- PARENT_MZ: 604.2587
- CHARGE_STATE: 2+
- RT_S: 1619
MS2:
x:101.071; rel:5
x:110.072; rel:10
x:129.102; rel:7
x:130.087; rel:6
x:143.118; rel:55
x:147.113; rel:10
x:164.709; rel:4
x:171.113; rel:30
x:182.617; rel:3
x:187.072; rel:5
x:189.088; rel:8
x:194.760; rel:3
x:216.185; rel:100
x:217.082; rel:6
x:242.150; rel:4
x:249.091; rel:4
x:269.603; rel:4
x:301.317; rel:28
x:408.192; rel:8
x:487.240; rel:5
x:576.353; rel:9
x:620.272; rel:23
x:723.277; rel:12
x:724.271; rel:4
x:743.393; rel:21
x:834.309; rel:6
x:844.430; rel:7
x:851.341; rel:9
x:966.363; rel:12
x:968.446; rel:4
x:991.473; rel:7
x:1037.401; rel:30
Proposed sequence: AVADQCPDSACK - 0.99
Mods: none | Error: +1.6 ppm | Bond coverage: 7 of 11 | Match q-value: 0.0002 | Order not fixed by the main ion series: A1-V2, P7-D8, S9-C11
Peak assignments: 143.12 a2, 1037.40 y10, 171.11 b2, 620.27 y6, 966.36 y9, 723.28 y7, 147.11 y1, 851.34 y8, 408.19 y4, 129.10 y1-18, 834.31 y8-17, 130.09 y1-17, 187.07 internal AD, 101.07 Q immonium, 242.15 b3

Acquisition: Species sampled: Mus musculus. Recorded for this sample: strain: C57BL/10J; extract: SDS lysate, MED FASP LysC and trypsin digest. The peptides come from proteins digested with trypsin. The instrument in this experiment was Q Exactive HF; ions were fragmented by HCD.